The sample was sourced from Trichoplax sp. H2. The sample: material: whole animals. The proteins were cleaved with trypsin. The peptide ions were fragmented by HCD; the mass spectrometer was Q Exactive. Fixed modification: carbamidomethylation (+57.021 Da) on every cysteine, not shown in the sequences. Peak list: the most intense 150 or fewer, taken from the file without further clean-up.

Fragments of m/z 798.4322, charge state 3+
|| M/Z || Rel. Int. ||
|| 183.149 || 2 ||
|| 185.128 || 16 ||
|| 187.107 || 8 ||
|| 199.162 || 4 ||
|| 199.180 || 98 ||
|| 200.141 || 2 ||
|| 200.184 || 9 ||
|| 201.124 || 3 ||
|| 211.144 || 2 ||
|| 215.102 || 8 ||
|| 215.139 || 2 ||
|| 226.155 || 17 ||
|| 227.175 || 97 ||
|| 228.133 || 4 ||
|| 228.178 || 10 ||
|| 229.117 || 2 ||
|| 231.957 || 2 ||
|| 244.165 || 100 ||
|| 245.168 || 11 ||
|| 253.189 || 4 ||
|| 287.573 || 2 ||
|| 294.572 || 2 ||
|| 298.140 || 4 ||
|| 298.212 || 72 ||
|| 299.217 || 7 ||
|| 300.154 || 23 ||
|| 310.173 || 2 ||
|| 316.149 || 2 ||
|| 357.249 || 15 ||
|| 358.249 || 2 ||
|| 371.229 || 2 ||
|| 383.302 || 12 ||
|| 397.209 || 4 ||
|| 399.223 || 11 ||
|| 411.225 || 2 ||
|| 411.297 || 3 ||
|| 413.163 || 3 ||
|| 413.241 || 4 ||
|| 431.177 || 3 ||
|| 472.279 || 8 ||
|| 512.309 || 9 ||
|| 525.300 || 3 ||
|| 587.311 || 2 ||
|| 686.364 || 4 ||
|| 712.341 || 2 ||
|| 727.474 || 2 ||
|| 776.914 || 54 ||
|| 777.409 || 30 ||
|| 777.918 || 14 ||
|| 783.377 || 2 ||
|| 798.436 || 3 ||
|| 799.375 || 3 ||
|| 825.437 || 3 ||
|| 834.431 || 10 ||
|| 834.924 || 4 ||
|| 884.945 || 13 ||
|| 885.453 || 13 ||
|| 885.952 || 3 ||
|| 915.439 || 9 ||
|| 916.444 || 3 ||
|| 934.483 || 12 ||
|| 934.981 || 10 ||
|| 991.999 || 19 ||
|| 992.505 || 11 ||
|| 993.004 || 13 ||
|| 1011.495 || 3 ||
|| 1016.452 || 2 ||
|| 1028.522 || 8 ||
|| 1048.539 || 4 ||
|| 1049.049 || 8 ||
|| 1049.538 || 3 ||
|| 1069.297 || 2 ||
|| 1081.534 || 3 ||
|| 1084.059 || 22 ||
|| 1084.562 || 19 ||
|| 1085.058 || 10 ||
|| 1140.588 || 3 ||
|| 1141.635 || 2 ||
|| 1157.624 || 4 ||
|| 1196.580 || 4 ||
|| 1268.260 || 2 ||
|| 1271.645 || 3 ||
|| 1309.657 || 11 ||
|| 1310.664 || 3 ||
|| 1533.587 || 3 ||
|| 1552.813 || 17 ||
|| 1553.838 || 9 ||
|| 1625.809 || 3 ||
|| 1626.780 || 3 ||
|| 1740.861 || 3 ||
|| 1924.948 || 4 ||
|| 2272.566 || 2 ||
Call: ILAIDVTDPLADKINDVDDIPK 99%
Monoisotopic mass: 2392.2737 Da
Precursor error: +0.4 ppm
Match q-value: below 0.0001
Protein match: Inorganic pyrophosphatase (TRIADDRAFT_63891, B3RW07)
Position in protein: 190-211
Stretches of unproven order: P9-A11, D12-K13, N15-D16, V17-D18, P21-K22
Fragment ions:
183.149 int. PL-CO
185.128 int. LA
187.107 int. DV-CO
199.180 a2
200.141 int. IN-CO
200.184 a2 iso1
201.124 int. VT
211.144 int. PL
215.102 int. DV
226.155 y2-H2O
227.175 b2
228.133 int. IN
228.178 b2 iso1
229.117 int. ID
244.165 y2
245.168 y2 iso1
298.140 int. DVT-H2O
298.212 b3
299.217 b3 iso1
300.154 int. AID
316.149 int. DVT
357.249 y3
383.302 a4
397.209 int. DPLA
399.223 int. AIDV
411.297 b4
413.241 int. LAID
431.177 int. DVTD
472.279 y4
525.300 int. PLADK
686.364 y6
776.914 y14 2+
777.409 y14 2+ iso1
777.918 y14 2+ iso2
798.436 precursor 3+
834.431 y15 2+
884.945 y16 2+
885.453 y16 2+ iso1
885.952 y16 2+ iso2
915.439 y8
916.444 y8 iso1
934.483 y17 2+
934.981 y17 2+ iso1
991.999 y18 2+
992.505 y18 2+ iso1
993.004 y18 2+ iso2
1011.495 y9-NH3
1028.522 y9
1048.539 y19 2+
1049.049 y19 2+ iso1
1084.059 y20 2+
1084.562 y20 2+ iso1
1085.058 y20 2+ iso2
1271.645 y11
1552.813 y14